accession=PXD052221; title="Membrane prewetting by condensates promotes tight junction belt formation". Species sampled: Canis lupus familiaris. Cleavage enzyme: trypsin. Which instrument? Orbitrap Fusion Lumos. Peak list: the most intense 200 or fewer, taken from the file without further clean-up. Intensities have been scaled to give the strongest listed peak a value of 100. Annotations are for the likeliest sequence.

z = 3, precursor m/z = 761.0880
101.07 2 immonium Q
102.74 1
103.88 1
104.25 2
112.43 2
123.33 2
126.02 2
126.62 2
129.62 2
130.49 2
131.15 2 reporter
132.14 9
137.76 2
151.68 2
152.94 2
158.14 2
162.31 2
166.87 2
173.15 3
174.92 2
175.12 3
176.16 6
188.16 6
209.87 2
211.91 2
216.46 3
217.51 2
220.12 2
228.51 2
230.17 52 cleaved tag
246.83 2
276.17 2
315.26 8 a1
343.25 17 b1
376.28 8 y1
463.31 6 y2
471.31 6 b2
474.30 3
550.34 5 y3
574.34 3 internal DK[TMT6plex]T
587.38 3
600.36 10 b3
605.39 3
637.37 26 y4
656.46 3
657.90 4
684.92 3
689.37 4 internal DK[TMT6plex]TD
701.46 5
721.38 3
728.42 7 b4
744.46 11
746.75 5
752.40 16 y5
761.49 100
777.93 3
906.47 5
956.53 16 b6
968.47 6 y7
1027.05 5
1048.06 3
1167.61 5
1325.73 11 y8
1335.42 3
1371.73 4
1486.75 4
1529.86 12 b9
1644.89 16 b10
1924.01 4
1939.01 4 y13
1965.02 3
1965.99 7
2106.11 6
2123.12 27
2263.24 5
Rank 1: [TMT6plex]-LQEQLDK[TMT6plex]TDDSSSK[TMT6plex] (very high)
Bonds covered: 11 of 13; Measured neutral mass: 2280.242 Da; Residues the ladder does not order: L5-D6, T8-D9